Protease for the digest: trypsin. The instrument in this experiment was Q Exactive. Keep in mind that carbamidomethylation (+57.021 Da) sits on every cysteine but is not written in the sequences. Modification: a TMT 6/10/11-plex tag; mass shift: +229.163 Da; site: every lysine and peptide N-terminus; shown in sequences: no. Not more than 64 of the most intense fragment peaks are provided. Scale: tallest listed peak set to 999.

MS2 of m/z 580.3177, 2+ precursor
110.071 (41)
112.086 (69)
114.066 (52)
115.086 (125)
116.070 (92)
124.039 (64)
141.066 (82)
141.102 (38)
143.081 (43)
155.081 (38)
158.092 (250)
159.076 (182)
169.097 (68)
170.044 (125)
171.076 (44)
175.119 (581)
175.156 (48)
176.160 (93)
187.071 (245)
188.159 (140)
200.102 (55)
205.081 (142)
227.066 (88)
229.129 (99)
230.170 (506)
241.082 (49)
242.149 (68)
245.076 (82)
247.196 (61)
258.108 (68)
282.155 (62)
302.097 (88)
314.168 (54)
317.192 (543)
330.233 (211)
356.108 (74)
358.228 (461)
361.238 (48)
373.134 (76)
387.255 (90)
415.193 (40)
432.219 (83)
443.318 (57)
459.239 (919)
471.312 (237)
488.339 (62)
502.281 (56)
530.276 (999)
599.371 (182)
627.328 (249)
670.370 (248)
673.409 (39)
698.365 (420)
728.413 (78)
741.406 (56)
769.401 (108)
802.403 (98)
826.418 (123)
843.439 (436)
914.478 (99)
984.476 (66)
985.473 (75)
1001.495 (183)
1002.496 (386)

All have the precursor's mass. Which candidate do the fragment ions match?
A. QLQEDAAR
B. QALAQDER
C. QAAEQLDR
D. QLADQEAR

(A)
Matched b and y ion counts: 10 for A, 3 for B, 3 for C and 5 for D.

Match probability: 99%
Peaks accounted for: 175.12 is y1, 317.19 is y3, 230.17 is whole tag, 358.23 is b1, 843.44 is b5, 158.09 is y1-NH3, 471.31 is b2, 330.23 is a1, 599.37 is b3, 826.42 is b5-NH3, 914.48 is b6, 229.13 is y2-NH3, 802.40 is y7, 432.22 is y4, 728.41 is b4, 373.13 is int. QED, 112.09 is imm. R-NH3, 258.11 is int. DAA, 443.32 is a2, 415.19 is y4-NH3